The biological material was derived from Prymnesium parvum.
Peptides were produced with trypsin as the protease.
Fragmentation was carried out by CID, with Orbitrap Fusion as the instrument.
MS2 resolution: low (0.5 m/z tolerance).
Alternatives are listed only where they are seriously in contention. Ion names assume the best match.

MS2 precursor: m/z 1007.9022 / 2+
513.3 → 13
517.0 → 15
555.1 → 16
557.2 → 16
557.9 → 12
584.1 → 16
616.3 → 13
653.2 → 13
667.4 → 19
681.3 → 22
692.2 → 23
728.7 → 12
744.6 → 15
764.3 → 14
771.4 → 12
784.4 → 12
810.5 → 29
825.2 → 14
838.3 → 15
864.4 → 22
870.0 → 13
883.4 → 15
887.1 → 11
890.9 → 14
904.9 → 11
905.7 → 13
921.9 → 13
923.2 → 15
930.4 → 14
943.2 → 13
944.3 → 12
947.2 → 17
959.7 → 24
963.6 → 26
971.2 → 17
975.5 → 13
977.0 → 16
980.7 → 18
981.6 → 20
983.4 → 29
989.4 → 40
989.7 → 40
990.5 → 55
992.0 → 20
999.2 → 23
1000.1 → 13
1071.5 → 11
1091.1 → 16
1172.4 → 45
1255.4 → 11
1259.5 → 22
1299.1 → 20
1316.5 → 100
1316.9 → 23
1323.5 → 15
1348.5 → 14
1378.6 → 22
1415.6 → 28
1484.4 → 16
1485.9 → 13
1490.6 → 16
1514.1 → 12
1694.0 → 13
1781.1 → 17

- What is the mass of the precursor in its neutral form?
  By the relation M = (m/z − 1.00728) × 2, M is 2013.790 Da.

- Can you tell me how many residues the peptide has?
  It contains 18 residues.

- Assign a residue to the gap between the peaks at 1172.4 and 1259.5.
  The spacing comes out at 87.1. That corresponds to serine (S), residue mass 87.0.

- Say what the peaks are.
  - b4, 513.3
- y5, 667.4
- b6-H2O, 681.3
- y16²⁺, 890.9
- b9, 930.4
- prec-H2O²⁺, 999.2
- y10, 1172.4
- y11, 1259.5
- y12, 1316.5
- b13, 1348.5
- y13, 1415.6

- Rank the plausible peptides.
  YAYDSVGSSSNGC[Carbamidomethyl]SEEFR - 0.99